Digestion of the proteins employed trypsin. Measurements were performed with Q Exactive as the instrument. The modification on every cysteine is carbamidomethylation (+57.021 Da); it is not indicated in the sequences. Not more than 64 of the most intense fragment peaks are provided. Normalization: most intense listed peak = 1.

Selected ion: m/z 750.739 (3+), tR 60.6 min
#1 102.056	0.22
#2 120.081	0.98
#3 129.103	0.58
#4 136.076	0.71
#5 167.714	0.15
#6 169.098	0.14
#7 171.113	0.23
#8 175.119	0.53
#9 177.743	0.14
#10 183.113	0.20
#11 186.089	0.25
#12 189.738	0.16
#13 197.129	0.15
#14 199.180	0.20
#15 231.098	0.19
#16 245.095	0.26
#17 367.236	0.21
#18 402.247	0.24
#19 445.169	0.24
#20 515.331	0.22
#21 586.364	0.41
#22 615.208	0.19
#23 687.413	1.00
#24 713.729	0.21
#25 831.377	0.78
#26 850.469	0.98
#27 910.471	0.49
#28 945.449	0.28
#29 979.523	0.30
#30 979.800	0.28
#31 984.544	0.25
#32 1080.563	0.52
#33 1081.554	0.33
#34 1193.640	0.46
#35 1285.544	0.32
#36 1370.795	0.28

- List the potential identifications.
  - ETTKEQNLILTEYTALLNR [near certain]

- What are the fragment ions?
  102.056: a1+
136.076: imm(Y)
175.119: y1+
231.098: b2+
402.247: y3+
515.331: y4+
586.364: y5+
687.413: y6+
831.377: b7+
850.469: y7+
979.523: y8+
1080.563: y9+
1193.640: y10+

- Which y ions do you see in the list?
  y1, y3, y4, y5, y6, y7, y8, y9 and y10.

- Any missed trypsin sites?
  Yes; the enzyme missed 1, after K4.

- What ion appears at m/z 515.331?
  The peak at m/z 515.331 comes from y4+, that is, the last 4 residues (LLNR), charge 1+.

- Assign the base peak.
  Peak at m/z 687.413, assigned y6+: the last 6 residues (TALLNR), charge 1+.